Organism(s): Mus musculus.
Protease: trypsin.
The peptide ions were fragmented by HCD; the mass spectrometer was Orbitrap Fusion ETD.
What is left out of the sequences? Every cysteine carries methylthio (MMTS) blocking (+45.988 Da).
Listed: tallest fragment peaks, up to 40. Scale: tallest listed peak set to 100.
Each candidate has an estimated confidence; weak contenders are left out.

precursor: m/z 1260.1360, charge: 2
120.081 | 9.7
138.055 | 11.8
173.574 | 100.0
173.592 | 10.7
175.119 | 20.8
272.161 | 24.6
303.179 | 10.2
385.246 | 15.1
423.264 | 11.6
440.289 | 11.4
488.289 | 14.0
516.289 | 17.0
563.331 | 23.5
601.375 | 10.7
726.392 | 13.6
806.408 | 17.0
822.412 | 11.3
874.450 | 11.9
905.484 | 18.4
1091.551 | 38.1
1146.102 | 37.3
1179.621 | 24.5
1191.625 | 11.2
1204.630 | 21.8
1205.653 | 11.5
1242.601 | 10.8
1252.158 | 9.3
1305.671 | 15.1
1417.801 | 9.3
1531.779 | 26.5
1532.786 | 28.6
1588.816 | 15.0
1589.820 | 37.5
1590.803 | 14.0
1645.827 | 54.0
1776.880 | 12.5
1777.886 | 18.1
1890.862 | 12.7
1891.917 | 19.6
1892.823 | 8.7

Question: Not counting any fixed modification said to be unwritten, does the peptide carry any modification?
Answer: No, there is none to report.

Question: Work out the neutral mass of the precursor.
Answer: Multiplying (m/z − 1.00728) by 2 gives a neutral mass of 2518.257 Da.

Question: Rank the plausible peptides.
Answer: TGILMLNMGGPETLGEVQDFLQR (prob. 0.99)

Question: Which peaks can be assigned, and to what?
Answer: 120.081 F immonium; 175.119 y1; 272.161 b3; 303.179 y2; 385.246 b4; 488.289 a5; 516.289 b5; 563.331 y4; 726.392 b7-NH3; 806.408 y6; 874.450 b8; 905.484 y7; 1091.551 y9; 1204.630 y10; 1305.671 y11; 1531.779 y13; 1532.786 y13+i; 1588.816 y14; 1645.827 y15; 1776.880 y16; 1777.886 y16+i

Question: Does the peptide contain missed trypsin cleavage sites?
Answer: None present.

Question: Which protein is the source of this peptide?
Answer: Ferrochelatase, mitochondrial (Fech, P22315), residues 68 to 90.

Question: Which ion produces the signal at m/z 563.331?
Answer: m/z 563.331 corresponds to y4, i.e. the last 4 residues (FLQR), charge 1+.

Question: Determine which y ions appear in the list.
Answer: y1, y2, y4, y6, y7, y9, y10, y11, y13, y14, y15 and y16.